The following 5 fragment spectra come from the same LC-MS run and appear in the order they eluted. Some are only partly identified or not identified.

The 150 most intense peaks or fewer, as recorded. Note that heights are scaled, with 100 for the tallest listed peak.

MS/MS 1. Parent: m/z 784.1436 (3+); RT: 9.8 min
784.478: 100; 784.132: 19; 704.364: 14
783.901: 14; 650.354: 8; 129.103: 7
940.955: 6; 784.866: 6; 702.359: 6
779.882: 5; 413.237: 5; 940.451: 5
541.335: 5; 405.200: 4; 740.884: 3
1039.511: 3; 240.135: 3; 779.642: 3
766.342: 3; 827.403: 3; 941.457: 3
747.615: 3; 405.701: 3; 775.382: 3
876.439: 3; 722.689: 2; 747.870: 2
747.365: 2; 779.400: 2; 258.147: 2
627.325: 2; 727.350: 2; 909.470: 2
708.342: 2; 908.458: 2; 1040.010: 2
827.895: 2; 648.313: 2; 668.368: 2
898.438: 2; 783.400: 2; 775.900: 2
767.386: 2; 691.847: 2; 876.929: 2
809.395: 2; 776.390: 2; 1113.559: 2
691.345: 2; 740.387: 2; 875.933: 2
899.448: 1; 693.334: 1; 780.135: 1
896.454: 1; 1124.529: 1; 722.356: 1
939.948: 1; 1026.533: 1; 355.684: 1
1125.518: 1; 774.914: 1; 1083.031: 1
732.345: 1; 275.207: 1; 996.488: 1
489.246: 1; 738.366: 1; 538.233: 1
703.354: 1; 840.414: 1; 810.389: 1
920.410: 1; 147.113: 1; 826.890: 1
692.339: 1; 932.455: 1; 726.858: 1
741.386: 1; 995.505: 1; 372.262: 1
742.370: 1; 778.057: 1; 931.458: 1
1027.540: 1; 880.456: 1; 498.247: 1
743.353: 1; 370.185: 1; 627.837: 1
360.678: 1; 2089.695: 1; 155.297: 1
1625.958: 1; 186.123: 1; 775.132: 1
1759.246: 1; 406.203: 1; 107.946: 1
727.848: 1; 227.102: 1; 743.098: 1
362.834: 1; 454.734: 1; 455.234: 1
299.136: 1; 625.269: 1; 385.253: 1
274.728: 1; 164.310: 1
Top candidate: no peptide assigned

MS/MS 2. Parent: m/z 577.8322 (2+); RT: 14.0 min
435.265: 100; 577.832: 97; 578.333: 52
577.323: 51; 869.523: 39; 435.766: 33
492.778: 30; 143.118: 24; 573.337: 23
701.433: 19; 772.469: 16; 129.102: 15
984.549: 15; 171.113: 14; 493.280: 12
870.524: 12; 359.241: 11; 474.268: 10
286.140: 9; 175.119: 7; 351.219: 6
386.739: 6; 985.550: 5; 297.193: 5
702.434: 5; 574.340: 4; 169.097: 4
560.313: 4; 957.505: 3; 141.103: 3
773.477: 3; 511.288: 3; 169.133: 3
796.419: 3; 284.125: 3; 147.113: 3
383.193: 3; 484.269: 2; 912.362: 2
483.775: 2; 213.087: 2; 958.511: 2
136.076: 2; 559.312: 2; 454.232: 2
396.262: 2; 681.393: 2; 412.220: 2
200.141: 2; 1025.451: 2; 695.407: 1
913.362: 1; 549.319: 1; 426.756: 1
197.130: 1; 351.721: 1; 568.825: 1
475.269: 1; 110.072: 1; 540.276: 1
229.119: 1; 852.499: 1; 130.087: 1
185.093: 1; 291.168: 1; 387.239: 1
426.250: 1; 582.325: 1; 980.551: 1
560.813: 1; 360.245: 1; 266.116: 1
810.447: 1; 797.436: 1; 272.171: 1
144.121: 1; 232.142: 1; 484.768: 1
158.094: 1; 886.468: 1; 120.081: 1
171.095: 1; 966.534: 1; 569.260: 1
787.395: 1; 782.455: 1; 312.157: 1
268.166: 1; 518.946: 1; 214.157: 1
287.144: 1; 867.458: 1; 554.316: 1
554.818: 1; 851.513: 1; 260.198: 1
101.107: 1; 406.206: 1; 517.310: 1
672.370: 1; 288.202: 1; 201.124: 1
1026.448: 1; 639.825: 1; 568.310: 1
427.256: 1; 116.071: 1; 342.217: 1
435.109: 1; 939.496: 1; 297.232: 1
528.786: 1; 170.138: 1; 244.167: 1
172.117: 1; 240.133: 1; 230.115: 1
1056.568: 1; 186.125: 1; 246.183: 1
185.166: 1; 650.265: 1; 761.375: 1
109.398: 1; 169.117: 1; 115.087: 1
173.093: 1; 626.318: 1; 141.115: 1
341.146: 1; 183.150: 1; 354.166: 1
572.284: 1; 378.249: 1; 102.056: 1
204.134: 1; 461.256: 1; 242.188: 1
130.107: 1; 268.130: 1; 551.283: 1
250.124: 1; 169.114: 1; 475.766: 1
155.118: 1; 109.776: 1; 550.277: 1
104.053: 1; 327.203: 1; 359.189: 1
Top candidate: K(ac)DPSIVVAAGR
Probability correct: 0.25
Could also be: something else - 0.75
Peak assignments: 143.118 -> a1, 144.121 -> a1+i, 158.094 -> y1-NH3, 171.113 -> int VA, 172.117 -> int VA+i, 175.119 -> y1, 185.093 -> int PS, 201.124 -> int SI, 213.087 -> int DP, 232.142 -> y2, 268.130 -> b2-H2O, 286.140 -> b2, 287.144 -> b2+i, 383.193 -> b3, 386.739 -> y8^2, 387.239 -> y8^2+i, 426.756 -> y9-NH3^2, 427.256 -> y9-NH3^2+i, 435.265 -> y9^2, 435.766 -> y9^2+i, 483.775 -> y10-H2O^2, 484.269 -> y10-NH3^2, 484.768 -> y10-NH3^2+i, 492.778 -> y10^2, 493.280 -> y10^2+i, 568.825 -> prec-H2O^2, 577.832 -> prec^2, 578.333 -> prec^2+i, 772.469 -> y8, 773.477 -> y8+i, 851.513 -> y9-H2O, 869.523 -> y9, 870.524 -> y9+i, 966.534 -> y10-H2O, 980.551 -> b10, 984.549 -> y10, 985.550 -> y10+i

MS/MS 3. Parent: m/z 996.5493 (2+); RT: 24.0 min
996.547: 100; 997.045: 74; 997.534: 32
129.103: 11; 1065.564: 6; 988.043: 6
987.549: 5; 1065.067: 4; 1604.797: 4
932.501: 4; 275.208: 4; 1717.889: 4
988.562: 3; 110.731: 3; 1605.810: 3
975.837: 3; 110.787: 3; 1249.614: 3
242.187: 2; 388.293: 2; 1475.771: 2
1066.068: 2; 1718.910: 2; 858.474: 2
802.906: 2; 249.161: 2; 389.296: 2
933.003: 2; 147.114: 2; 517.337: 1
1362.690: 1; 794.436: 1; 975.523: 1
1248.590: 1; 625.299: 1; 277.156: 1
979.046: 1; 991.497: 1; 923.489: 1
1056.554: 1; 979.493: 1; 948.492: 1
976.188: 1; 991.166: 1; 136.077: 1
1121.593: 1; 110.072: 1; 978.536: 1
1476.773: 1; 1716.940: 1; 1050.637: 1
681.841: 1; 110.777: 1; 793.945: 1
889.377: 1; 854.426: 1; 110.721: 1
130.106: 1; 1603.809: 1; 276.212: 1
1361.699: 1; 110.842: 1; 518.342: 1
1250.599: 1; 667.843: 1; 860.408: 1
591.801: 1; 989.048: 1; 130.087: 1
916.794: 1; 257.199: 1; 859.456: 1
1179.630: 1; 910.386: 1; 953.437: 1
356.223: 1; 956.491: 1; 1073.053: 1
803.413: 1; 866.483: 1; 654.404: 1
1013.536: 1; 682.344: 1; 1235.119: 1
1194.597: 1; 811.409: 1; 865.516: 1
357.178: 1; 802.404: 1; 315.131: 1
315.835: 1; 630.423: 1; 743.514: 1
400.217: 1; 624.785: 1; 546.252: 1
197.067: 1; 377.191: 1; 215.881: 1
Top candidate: unidentified

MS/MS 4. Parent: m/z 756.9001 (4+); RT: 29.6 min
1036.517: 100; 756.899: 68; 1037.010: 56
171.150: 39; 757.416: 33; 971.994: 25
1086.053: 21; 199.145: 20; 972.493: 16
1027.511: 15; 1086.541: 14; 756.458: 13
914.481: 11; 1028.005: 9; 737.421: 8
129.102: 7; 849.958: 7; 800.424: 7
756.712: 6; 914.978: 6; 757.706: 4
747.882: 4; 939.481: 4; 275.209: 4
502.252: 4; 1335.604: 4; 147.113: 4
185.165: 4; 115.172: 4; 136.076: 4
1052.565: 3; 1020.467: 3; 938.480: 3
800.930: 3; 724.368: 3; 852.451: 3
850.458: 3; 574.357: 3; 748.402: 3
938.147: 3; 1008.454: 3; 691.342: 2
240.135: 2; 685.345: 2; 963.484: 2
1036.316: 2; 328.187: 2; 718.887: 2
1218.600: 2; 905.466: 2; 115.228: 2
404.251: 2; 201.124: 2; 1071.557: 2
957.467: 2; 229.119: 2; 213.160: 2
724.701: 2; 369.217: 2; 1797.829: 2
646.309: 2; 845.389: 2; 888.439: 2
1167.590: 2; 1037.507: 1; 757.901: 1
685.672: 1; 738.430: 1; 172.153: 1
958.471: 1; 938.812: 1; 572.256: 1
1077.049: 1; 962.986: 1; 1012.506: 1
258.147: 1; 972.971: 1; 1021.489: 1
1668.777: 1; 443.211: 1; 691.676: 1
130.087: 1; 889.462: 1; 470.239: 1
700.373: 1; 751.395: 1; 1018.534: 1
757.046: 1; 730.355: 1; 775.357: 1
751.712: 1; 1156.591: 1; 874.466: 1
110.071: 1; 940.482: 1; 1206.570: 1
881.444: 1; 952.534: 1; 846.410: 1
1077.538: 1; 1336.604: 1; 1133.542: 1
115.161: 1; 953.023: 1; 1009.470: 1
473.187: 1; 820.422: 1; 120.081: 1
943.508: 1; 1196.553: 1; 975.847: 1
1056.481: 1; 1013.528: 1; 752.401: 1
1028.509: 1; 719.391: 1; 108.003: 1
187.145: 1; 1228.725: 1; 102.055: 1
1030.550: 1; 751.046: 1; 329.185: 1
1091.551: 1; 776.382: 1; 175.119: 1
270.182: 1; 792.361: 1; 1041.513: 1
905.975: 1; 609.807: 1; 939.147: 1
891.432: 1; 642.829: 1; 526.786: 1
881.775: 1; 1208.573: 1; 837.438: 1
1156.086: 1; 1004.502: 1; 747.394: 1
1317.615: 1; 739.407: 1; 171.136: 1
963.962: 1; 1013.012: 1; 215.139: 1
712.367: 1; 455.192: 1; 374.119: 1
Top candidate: VLGLSGDRGHLGVGAKADISIYDIDPEEK
Probability correct: 0.90
Could also be: none
Protein's organism: Methanococcus maripaludis
Peak assignments: 102.055 -> imm. E, 110.071 -> imm. H, 129.102 -> y1-H2O, 130.087 -> y1-NH3, 136.076 -> imm. Y, 147.113 -> y1, 185.165 -> a2, 213.160 -> b2, 258.147 -> y2-H2O, 270.182 -> b3, 502.252 -> y4, 730.355 -> y6, 756.899 -> prec^4, 845.389 -> y7, 852.451 -> b18^2, 881.444 -> y25^3, 881.775 -> y25^3+i, 938.147 -> y27^3, 938.480 -> y27^3+i, 938.812 -> y27^3+2i, 939.147 -> y27^3+3i, 943.508 -> b20-H2O^2, 952.534 -> b20^2, 975.847 -> y28^3, 1008.454 -> y8, 1077.049 -> y20-NH3^2, 1208.573 -> y10
Likely also present: VVEDEVYRLDLSDYGIEKK, charge 3, m/z 757.39; its peaks: 199.145 -> b2, 275.209 -> y2, 328.187 -> b3, 404.251 -> y3, 443.211 -> b4, 572.256 -> b5, 574.357 -> y5, 737.421 -> y6, 939.481 -> y8, 1052.565 -> y9, 1167.590 -> y10, 1218.600 -> b10

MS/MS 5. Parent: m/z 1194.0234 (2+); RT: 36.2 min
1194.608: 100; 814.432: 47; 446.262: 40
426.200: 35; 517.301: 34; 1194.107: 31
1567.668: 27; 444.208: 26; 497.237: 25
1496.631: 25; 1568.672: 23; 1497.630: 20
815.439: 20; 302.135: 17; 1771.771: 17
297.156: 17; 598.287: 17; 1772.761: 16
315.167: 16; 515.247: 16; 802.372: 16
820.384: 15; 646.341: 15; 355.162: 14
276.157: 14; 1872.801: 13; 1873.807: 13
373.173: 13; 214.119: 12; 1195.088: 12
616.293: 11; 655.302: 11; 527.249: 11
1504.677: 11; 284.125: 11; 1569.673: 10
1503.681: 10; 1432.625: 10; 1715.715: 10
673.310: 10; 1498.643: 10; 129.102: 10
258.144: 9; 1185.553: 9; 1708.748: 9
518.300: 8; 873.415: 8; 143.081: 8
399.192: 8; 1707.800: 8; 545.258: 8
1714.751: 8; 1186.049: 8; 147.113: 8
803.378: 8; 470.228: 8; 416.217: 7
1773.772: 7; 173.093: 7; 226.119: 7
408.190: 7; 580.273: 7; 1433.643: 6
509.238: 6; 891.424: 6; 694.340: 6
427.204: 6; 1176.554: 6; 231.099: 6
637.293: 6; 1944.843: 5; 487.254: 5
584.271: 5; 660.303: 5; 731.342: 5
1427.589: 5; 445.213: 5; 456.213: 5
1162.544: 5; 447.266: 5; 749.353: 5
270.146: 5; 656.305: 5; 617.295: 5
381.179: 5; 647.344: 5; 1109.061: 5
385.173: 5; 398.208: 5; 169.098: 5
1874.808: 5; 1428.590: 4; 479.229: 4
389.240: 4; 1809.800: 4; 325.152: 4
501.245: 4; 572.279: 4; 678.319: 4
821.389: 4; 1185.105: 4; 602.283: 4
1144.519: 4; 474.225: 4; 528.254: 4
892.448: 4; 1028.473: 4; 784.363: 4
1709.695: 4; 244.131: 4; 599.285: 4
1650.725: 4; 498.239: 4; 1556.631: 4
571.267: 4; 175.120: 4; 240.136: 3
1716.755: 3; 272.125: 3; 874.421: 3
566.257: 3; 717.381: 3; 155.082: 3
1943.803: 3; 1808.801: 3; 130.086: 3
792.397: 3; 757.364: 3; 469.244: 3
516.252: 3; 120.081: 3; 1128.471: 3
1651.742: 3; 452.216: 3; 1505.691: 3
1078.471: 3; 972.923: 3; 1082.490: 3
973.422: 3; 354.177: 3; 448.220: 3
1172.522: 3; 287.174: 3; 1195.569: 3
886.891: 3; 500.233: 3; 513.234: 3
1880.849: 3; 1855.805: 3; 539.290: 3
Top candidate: not identified

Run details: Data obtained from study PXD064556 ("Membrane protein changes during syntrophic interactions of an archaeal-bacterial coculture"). The study's record names Nitratidesulfovibrio vulgaris str. Hildenborough and Methanococcus maripaludis S2. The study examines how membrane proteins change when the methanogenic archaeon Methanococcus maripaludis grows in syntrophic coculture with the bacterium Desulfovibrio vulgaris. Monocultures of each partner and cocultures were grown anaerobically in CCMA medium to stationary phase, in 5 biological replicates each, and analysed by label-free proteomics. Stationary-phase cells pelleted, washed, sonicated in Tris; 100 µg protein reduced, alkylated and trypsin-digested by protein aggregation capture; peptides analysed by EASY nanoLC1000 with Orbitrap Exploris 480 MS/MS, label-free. Sample details: treatment: monoculture; material: whole cells; medium: CCMA medium, anaerobic, 37 °C; time: stationary phase. Cleaved with trypsin. How were the spectra acquired? On Orbitrap Exploris 480, using HCD.